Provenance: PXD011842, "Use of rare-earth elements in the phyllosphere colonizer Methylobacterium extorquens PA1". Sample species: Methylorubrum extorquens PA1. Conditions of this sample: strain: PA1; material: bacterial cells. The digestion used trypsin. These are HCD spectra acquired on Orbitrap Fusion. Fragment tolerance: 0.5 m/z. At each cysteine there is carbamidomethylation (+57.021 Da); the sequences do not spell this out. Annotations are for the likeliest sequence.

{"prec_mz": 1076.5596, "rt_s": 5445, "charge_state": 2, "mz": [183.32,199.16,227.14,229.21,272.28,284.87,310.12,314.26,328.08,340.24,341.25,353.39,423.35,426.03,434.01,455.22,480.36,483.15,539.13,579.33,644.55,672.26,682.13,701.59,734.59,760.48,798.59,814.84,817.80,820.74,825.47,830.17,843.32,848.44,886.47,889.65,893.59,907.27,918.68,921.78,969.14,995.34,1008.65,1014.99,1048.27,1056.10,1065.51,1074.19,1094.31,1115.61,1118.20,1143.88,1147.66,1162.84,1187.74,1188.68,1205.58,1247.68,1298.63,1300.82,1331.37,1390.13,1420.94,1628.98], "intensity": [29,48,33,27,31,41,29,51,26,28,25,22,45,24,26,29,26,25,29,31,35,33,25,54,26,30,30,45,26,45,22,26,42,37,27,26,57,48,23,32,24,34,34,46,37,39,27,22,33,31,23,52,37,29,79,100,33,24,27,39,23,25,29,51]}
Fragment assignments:
* 644.55 = y5+
* 701.59 = y6+
* 1187.74 = y10+
* 1300.82 = y11+
* 907.27 = y16++
* 340.24 = b3+
* 734.59 = b7-NH3+
* 183.32 = a2+
* 814.84 = y14++ or y7+
Likeliest peptide: [Gln->pyro-Glu]-QVEANPETLPEFLGPPKFR
How sure: probable
Also possible: n/a
Chemical formula: C100H150N24O29
Calculated mass: 2151.1001 Da
Matched intensity: 17%
Cleavages seen: 5 of 18
Stretches of unproven order: Q1-E3, A4-T8, P10-L13, P15-R19